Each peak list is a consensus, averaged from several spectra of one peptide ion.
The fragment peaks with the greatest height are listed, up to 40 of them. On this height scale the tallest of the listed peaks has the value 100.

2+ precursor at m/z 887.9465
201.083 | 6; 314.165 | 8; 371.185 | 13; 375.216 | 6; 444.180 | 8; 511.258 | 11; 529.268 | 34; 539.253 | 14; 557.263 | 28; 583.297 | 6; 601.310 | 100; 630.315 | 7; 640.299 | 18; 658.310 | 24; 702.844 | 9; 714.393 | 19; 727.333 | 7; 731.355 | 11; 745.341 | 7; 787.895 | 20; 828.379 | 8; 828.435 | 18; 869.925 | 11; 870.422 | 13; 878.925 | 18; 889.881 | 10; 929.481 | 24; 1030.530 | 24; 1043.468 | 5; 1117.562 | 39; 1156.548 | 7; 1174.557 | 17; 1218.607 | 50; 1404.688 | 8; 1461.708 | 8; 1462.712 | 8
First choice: EALGWTSTTNLPEDLK (confident, 99%)
Modifications: none
Molecular formula: C78H123N19O28
Calculated monoisotopic mass: 1773.8785 Da
Stretches of unproven order: E1-A2, P12-E13, D14-K16
Ions assigned: {"601.310": "y5", "1218.607": "y11", "1117.562": "y10", "529.268": "a5", "557.263": "b5", "929.481": "y8", "658.310": "b6", "1030.530": "y9", "787.895": "y14++", "714.393": "y6", "640.299": "b6-H2O", "828.435": "y7", "878.925": "precursor-H2O++", "1174.557": "b11", "539.253": "b5-H2O", "371.185": "b4", "731.355": "y13++", "702.844": "y12++", "314.165": "b3", "828.379": "b8-H2O", "1462.712": "y13 isotope", "1404.688": "y12", "1461.708": "y13", "745.341": "b7", "727.333": "b7-H2O", "1156.548": "b11-H2O", "630.315": "a6", "583.297": "y5-H2O", "375.216": "y3", "201.083": "b2", "1043.468": "b10-H2O"}

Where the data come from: Organism of origin: Zea mays. Dissociation method: CID.